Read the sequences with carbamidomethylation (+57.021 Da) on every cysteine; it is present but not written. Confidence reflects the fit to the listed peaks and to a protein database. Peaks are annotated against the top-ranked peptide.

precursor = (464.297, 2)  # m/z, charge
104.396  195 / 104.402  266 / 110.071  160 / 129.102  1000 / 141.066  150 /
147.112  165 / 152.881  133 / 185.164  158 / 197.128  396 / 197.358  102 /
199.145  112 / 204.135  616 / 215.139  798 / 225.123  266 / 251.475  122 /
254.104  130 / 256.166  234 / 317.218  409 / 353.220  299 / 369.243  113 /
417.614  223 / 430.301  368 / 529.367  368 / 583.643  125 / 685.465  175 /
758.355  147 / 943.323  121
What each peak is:
y1	147.112
y2	204.135
y3	317.218
y4	430.301
y5	529.367
y7	685.465
y1-H2O	129.102
b2-H2O	225.123
a2	215.139
internal VV	199.145
internal GVV	256.166
Candidates: {"ELGVVLLGK": "99%"}
Mods: none | Molecular formula: C43H78N10O12 | Theoretical neutral mass: 926.5801 Da | Explained intensity: 61% | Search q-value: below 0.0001 | Protein: Amidase (L490_1285, A0ABR4R9A5) | Position in protein: 127-135 | Measured neutral mass: 926.579 Da

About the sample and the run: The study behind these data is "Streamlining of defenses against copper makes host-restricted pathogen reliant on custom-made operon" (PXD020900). The sample originates from Bordetella bronchiseptica. Experimental condition: material: cells; medium: Stainer-Scholte medium. Enzyme used for proteolysis: trypsin. The mass spectrometer used for acquisition was Q Exactive.